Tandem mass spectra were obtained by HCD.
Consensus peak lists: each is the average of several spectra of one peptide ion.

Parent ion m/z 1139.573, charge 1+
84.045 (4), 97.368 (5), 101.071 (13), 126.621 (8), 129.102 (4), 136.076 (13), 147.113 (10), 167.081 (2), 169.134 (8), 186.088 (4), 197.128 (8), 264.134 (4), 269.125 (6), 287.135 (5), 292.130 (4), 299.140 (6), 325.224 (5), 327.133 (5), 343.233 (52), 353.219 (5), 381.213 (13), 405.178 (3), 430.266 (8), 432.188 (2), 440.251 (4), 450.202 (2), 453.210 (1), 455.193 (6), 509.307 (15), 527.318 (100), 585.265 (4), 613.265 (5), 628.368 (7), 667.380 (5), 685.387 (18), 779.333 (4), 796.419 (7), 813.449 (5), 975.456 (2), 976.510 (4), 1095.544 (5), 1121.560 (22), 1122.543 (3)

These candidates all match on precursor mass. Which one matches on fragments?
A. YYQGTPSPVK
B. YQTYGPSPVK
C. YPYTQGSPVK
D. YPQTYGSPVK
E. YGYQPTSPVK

A

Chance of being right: 0.99
Explained peaks: 527.318 (y5); 343.233 (y3); 1121.560 (precursor-H2O); 685.387 (y7); 509.307 (y5-H2O); 381.213 (internal PSPV); 136.076 (imm(Y)); 101.071 (imm(Q)); 147.113 (y1); 197.128 (internal PV); 430.266 (y4); 169.134 (internal PV-CO); 796.419 (y8-NH3); 628.368 (y6); 299.140 (a2); 269.125 (internal QGT-H2O); 455.193 (b3); 813.449 (y8); 667.380 (y7-H2O); 325.224 (y3-H2O); 327.133 (b2); 613.265 (b5); 287.135 (internal QGT); 84.045 (imm(Q-NH3)); 779.333 (b7-H2O); 129.102 (y1-H2O); 292.130 (internal YQ); 585.265 (a5); 186.088 (internal QG); 264.134 (internal YQ-CO); 976.510 (y9); 1122.543 (precursor-NH3); 450.202 (internal YQGT); 975.456 (b9-H2O)